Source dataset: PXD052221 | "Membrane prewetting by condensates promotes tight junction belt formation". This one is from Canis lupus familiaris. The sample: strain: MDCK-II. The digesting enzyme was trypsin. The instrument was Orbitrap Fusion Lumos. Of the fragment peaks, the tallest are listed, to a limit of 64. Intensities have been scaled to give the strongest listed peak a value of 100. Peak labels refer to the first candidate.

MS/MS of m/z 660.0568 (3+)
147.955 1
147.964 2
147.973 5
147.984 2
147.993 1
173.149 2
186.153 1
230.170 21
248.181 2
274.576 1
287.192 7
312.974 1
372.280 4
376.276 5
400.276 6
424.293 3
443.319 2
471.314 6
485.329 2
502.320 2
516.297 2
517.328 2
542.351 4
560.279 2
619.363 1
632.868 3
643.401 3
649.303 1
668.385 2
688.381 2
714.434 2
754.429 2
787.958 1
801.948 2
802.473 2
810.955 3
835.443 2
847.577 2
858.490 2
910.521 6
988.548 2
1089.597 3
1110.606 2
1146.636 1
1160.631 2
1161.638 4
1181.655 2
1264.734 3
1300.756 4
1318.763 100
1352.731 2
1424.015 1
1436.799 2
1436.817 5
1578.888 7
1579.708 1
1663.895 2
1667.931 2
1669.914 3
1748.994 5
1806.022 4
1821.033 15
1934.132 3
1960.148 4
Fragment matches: tag ion = 230.170; b1 = 287.192; a2 = 372.280; y1 = 376.276; b2 = 400.276; y3 2+ = 424.293; a3 = 443.319; b3 = 471.314; y5 2+ = 517.328; b4 = 542.351; y8 2+ = 632.868; b5 = 643.401; y9 2+ = 668.385; b6 = 714.434; y11 2+ = 754.429; b13 2+ = 801.948; y3 = 847.577; b8 = 858.490; y8 = 1264.734; y10 = 1436.817; y12 = 1578.888
Proposed peptides:
1. [TMT6plex]-GIAATAGSSGENK[TMT6plex]K[TMT6plex] [99%]
Modified residues: a TMT 6/10/11-plex tag on the N-terminus, a TMT 6/10/11-plex tag on K13 and a TMT 6/10/11-plex tag on K14 | Chemical formula: C76[13C]12H151N20[15N]3O27 | Precursor mass error: +1.1 ppm | Share of listed intensity explained: 30% | Protein match: Replication factor C subunit 4 (RFC4, A0A8C0T1X4) | Residues: 20-33 | Species: Canis lupus